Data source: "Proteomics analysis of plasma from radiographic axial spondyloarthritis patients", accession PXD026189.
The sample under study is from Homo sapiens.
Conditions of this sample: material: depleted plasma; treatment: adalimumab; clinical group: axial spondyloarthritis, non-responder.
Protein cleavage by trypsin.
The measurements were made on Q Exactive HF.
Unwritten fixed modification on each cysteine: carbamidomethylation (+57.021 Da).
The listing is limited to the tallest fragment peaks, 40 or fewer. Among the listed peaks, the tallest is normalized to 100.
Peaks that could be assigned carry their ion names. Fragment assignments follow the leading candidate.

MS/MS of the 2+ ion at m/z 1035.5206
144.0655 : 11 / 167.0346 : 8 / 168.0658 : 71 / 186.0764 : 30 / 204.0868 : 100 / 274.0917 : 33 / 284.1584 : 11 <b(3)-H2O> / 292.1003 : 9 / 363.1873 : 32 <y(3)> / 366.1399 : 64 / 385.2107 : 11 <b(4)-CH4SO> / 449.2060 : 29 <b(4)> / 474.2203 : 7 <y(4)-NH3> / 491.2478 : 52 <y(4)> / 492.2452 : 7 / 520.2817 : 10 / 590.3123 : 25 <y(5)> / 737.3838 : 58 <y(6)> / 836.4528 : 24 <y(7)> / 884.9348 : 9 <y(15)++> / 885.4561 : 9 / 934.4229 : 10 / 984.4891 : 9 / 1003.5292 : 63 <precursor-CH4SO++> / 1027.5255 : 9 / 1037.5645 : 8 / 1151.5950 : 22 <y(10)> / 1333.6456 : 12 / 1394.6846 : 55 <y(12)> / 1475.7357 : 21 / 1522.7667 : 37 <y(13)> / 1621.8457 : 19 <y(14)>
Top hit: TTVM[Oxidation]VKNEDSLVFVQTDK - confident
Modifications: oxidation on M4
Formula: C89H148N22O32S
Matched intensity: 52%
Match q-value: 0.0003
Protein: Alpha-2-macroglobulin (A2M, P01023)
Position in protein: 118-135
Order taken from the database: T1-V3, N7-E8, D9-L11, T16-K18